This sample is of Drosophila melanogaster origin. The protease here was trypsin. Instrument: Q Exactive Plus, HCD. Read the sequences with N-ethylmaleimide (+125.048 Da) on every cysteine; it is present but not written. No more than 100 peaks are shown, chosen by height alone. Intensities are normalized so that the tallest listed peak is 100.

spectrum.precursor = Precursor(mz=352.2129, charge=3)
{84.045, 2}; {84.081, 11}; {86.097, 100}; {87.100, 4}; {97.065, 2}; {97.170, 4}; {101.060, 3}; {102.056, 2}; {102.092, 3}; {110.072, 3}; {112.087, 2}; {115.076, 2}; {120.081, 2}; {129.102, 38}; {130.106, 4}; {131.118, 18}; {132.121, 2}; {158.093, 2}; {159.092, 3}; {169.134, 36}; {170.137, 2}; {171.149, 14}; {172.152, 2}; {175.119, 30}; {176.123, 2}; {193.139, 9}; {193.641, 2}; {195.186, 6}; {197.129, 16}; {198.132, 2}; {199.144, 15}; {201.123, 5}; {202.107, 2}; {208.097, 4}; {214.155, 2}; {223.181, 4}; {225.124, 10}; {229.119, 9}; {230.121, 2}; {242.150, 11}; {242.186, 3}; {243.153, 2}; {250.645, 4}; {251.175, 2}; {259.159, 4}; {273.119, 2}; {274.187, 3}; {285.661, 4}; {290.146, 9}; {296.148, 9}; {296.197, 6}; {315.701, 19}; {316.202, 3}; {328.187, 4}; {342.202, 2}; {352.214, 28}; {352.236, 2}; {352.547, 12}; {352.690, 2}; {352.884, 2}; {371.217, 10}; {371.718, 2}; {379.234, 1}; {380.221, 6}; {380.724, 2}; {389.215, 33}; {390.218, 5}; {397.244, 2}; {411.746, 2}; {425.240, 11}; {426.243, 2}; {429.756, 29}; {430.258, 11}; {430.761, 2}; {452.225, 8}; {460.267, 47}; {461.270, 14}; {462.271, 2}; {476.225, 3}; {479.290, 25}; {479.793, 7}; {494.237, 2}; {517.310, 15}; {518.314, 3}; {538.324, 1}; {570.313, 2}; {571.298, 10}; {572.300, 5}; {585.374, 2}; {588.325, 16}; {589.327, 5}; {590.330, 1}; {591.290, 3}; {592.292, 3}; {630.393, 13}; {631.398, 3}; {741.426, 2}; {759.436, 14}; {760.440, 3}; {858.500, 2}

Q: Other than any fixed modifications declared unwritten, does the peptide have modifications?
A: No, none.

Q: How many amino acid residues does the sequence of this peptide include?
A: The peptide has 9 residues.

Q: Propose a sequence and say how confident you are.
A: PVVELKVDR
P(correct): 0.99

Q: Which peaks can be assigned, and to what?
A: y1 = 175.119, y2 = 290.146, y3 = 389.215, y4 = 517.310, y4(2+) = 259.159, y5 = 630.393, y5(2+) = 315.701, y6 = 759.436, y6(2+) = 380.221, y7 = 858.500, y7(2+) = 429.756, y8(2+) = 479.290, b2 = 197.129, b3 = 296.197, b4 = 425.240, b5 = 538.324, y1-17 = 158.093, y2-17 = 273.119, y4-17(2+) = 250.645, y6-18 = 741.426, y6-18(2+) = 371.217, a2 = 169.134, a4 = 397.244, precursor(3+) = 352.214, int(VV-28) = 171.149, int(VV) = 199.144, int(VE-28) = 201.123, int(VE) = 229.119, int(LK) = 242.186, int(VVE) = 328.187, int(VEL) = 342.202, imm E-18 = 84.045, imm K-17 = 84.081, imm L/I = 86.097, imm E = 102.056, imm R-17 = 112.087, imm L/I iso1 = 87.100, a2 iso1 = 170.137, int(VV-28) iso1 = 172.152, y1 iso1 = 176.123, b2 iso1 = 198.132, int(VE) iso1 = 230.121, y5(2+) iso1 = 316.202, precursor(3+) iso1 = 352.547, precursor(3+) iso2 = 352.884, y6-18(2+) iso1 = 371.718, y6(2+) iso1 = 380.724, y3 iso1 = 390.218, b4 iso1 = 426.243, y7(2+) iso1 = 430.258, y7(2+) iso2 = 430.761, y8(2+) iso1 = 479.793, y4 iso1 = 518.314, y5 iso1 = 631.398, y6 iso1 = 760.440

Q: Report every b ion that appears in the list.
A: b2, b3, b4 and b5.

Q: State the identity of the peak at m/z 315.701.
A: The ion observed at m/z 315.701 is y5(2+). It represents the last 5 residues (LKVDR), charge 2+.